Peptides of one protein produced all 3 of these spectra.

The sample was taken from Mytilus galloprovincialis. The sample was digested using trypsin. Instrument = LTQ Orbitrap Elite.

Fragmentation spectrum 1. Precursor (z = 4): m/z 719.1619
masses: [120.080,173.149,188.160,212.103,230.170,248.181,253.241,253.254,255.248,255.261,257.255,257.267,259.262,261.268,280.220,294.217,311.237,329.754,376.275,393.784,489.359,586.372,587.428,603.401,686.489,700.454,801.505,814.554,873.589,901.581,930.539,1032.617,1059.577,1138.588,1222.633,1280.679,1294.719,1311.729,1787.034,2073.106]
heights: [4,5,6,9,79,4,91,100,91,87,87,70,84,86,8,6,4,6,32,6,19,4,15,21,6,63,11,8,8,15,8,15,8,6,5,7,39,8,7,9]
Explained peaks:
120.080 imm(F)
230.170 cleaved tag
294.217 b1^2+
376.275 y1
489.359 y2
586.372 y3-17
587.428 b1
603.401 y3
686.489 b2
700.454 y4
801.505 y5
814.554 b3
873.589 a4
901.581 b4
930.539 y6
1032.617 b5
1059.577 y7
1222.633 y8
1294.719 b7
2073.106 b11
Assignment: (tmt)-K(tmt)VQSMFDK(tmt)YEETPNLK(tmt) (0.99)

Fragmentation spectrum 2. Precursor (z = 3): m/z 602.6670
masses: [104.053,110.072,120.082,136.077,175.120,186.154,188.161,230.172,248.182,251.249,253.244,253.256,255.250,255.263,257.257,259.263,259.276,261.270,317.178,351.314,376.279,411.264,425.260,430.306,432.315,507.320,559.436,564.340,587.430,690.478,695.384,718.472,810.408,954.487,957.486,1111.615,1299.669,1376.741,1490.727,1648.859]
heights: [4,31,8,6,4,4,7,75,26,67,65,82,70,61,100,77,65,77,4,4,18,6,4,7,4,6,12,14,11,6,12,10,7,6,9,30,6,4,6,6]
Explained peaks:
104.053 imm(M)
120.082 imm(F)
230.172 cleaved tag
376.279 y1
425.260 b3^2+
507.320 y2
559.436 a1
564.340 y3
587.430 b1
690.478 a2
695.384 y4
718.472 b2
810.408 y5
957.486 y6
1111.615 b5
1299.669 b7
Assignment: (tmt)-K(tmt)MMFDMGMK(tmt) (0.99)

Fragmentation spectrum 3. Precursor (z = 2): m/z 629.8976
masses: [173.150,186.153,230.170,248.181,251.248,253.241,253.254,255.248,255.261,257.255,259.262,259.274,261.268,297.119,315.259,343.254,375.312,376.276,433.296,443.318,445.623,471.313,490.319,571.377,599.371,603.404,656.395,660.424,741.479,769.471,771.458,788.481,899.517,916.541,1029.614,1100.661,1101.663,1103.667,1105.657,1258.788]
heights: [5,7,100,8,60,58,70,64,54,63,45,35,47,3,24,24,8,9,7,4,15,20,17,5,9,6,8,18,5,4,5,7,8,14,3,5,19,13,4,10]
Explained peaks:
230.170 cleaved tag
315.259 a1
343.254 b1
376.276 y1
433.296 y2
443.318 a2
471.313 b2
490.319 y3
571.377 a3
599.371 b3
603.404 y4
656.395 b4
660.424 y5
741.479 a5
769.471 b5
771.458 y6-17
788.481 y6
899.517 y7-17
916.541 y7
1258.788 parent
Assignment: (tmt)-IQQGLGGK(tmt) (0.99)

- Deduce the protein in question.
  Long-chain-fatty-acid--CoA ligase (MGAL_10B018154, A0A8B6BMF4).

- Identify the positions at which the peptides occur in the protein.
  KVQSMFDKYEETPNLK (190-205), KMMFDMGMK (372-380), IQQGLGGK (405-412).

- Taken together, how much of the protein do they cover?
  5% of the protein: 33 of 625 residues.